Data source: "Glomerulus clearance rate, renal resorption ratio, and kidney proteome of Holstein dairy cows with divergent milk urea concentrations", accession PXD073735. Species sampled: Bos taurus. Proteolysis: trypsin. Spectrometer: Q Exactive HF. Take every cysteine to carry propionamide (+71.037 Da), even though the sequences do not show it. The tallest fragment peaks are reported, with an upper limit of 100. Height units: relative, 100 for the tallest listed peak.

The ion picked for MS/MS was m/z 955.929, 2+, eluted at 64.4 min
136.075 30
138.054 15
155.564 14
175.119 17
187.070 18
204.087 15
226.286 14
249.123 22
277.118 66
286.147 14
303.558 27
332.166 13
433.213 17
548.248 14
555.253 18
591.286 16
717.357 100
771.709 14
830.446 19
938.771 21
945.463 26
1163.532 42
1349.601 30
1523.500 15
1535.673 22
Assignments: 717.357: y6, 830.446: y7, 945.463: y8, 1163.532: y10, 1349.601: y12, 1535.673: y14, 277.118: b2, 433.213: b4, 249.123: a2, 187.070: GE internal
Top hit: FEVGEGESMDLPCGLEK
Match confidence: near certain, 99%
PTMs: only the fixed ones
Molecular formula: C81H127N19O30S2
Monoisotopic mass: 1909.8438 Da
Bonds covered: 8 of 16
Species: Bos taurus
Order not fixed by the main ion series: F1-E2, G6-E7, S8-M9, P12-K17